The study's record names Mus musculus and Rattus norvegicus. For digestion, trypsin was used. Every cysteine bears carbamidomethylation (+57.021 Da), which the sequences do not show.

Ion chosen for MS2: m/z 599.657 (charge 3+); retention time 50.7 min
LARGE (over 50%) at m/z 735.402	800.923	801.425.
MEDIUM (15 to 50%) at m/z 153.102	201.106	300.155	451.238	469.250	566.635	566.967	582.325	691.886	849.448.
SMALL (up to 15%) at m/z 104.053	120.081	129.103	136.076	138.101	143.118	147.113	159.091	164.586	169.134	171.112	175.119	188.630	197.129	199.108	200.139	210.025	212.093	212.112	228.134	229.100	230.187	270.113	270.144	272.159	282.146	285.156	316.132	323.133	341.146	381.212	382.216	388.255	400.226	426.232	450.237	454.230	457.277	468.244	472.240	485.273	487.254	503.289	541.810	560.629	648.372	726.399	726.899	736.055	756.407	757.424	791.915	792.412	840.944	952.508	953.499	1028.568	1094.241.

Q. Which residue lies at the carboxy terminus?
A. Arginine, written R.

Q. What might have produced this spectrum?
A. VPMSSVNLGRPVQAWR 99%

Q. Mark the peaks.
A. y14^2+ 13C = 801.425 | y13^2+ = 735.402 | y14^2+ = 800.923 | y15^2+ = 849.448 | y15^3+ 13C = 566.967 | y12^2+ = 691.886 | y15^3+ = 566.635 | a2 = 169.134 | y1 = 175.119 | b2 = 197.129 | int NLG = 285.156 | y14-NH3^2+ = 792.412 | y8^2+ = 485.273 | y11^2+ = 648.372 | y14-H2O^2+ = 791.915 | y13-H2O^2+ 13C = 726.899 | y8-NH3 = 952.508 | int PMS = 316.132 | Imm-M = 104.053 | y13-H2O^2+ = 726.399 | Imm-W = 159.091 | y9^2+ = 541.810